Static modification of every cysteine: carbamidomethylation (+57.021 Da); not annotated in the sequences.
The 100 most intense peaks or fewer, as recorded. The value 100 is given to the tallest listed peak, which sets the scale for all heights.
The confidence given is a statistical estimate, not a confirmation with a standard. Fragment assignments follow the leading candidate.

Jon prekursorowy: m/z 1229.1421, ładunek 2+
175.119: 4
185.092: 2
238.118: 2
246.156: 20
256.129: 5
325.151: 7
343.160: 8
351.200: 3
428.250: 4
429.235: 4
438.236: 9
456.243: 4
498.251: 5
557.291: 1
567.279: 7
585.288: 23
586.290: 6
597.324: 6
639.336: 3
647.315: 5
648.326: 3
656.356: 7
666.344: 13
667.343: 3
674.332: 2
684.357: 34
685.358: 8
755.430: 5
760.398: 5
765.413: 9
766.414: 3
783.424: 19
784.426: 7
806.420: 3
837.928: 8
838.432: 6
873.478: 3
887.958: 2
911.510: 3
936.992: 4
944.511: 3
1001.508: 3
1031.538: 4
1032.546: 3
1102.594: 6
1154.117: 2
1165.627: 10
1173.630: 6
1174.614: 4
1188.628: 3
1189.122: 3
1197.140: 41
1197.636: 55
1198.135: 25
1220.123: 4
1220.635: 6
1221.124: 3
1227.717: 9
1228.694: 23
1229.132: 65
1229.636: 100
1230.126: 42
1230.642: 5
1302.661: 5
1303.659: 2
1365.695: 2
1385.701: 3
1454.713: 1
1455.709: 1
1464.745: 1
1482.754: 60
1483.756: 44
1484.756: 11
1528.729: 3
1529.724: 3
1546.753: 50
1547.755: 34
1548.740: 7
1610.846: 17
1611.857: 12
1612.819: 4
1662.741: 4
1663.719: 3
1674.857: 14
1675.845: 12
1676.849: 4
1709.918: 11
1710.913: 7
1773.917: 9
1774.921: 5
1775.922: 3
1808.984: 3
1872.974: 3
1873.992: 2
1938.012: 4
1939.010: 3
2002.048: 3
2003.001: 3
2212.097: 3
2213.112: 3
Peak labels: 175.119 y1 +R; 246.156 y2 +A; 647.315 y6; 760.398 y7 +L; 873.478 y8 +I; 944.511 y9 +A; 1031.538 y10 +S; 1102.594 y11 +A; 1173.630 y12 +A; 1302.661 y13 +E; 1546.753 y15 +PM[Oxidation]; 1674.857 y16 +K; 837.928 y16++; 1773.917 y17 +V; 1872.974 y18 +V; 936.992 y18++; 2002.048 y19 +E; 1001.508 y19++; 185.092 b2 +SP; 256.129 b3 +A; 343.160 b4 +S; 456.243 b5 +I; 585.288 b6 +E; 684.357 b7 +V; 783.424 b8 +V; 911.510 b9 +K; 2212.097 b22; 1385.701 y14-CH4SO; 1482.754 y15-CH4SO; 1528.729 y15-H2O; 1610.846 y16-CH4SO; 1709.918 y17-CH4SO; 1808.984 y18-CH4SO; 238.118 b3-H2O; 325.151 b4-H2O; 438.236 b5-H2O; 567.279 b6-H2O; 666.344 b7-H2O; 765.413 b8-H2O; 428.250 a5; 557.291 a6; 755.430 a8; 1197.140 precursor-CH4SO++; 1220.123 precursor-H2O++; 1229.132 precursor++; 429.235 int(SIEV); 597.324 int(PASIEV); 586.290 b6 iso1; 667.343 b7-H2O iso1; 685.358 b7 iso1; 766.414 b8-H2O iso1; 784.426 b8 iso1; 838.432 y16++ iso1; 1032.546 y10 iso1; 1197.636 precursor-CH4SO++ iso1; 1198.135 precursor-CH4SO++ iso2; 1220.635 precursor-H2O++ iso1; 1229.636 precursor++ iso1; 1303.659 y13 iso1; 1483.756 y15-CH4SO iso1; 1484.756 y15-CH4SO iso2; 1529.724 y15-H2O iso1; 1547.755 y15 iso1; 1611.857 y16-CH4SO iso1; 1710.913 y17-CH4SO iso1; 1774.921 y17 iso1; 1775.922 y17 iso2; 1873.992 y18 iso1; 2213.112 b22 iso1
Sequences that fit:
1. SPASIEVVKPM[Oxidation]EAASAILSQADAR, 0.99
PTMs: oxidation on M11 | Precursor mass error: +4.7 ppm | Intensity explained: 83% | Bonds covered: 18 of 23 | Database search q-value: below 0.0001 | Protein: Guanine nucleotide-binding protein-like 3 (GNL3, Q9BVP2) | Taxon: Homo sapiens | Measured neutral mass: 2456.270 Da

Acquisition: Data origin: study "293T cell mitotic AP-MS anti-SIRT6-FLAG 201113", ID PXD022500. Taxon: Homo sapiens. The study asks how SIRT6 and the anaphase-promoting complex (APC/C) regulate each other during mitosis. HEK293T cells stably expressing FLAG-tagged SIRT6 or an empty vector were arrested in mitosis with paclitaxel, and anti-FLAG immunoprecipitates were analysed by affinity purification mass spectrometry to find SIRT6 interaction partners. Sample details: strain: HEK293T; material: cells; treatment: paclitaxel (mitotic arrest); time: mitosis; medium: DMEM with 10% fetal bovine serum; extract: anti-FLAG immunoprecipitation, in-gel digest. Cleavage enzyme: trypsin. Precursors were fragmented using HCD; instrument: Q Exactive HF.